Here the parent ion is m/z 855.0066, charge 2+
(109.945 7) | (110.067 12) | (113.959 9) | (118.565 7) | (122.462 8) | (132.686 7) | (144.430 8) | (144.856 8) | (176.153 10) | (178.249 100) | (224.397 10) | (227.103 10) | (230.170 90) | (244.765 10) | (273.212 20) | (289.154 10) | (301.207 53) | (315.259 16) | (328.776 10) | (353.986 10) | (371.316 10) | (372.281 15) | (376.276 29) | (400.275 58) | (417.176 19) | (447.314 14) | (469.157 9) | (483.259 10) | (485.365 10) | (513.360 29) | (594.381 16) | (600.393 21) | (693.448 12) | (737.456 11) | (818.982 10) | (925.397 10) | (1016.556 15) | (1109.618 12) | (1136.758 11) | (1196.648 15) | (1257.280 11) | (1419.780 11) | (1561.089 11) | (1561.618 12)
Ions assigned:
230.170	intact tag
400.275	b2
301.207	b1
513.360	b3
376.276	y1
600.393	b4
273.212	a1
417.176	PGFD internal
594.381	y3
1196.648	y9
1016.556	b8
372.281	a2
447.314	y2
693.448	y4
1109.618	y8
485.365	a3
ID: (+229.16)-AVISPGFDVFAK(+229.16)
Estimated confidence: almost certain
Other candidates: n/a
Precursor error: +1.2 ppm
Share of listed intensity explained: 54%
Cleavages seen: 8 of 11
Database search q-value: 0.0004
Protein match: Complement C2 (C2, P06681)
Protein positions: 538-549
Organism: Homo sapiens
Order not shown by the fragments: P5-D8

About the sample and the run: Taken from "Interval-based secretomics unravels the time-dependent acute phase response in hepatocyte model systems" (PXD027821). Taxon: Homo sapiens. Sample details: material: secretome (cell culture supernatant). The enzyme used for digestion was trypsin. Data were collected on Q Exactive.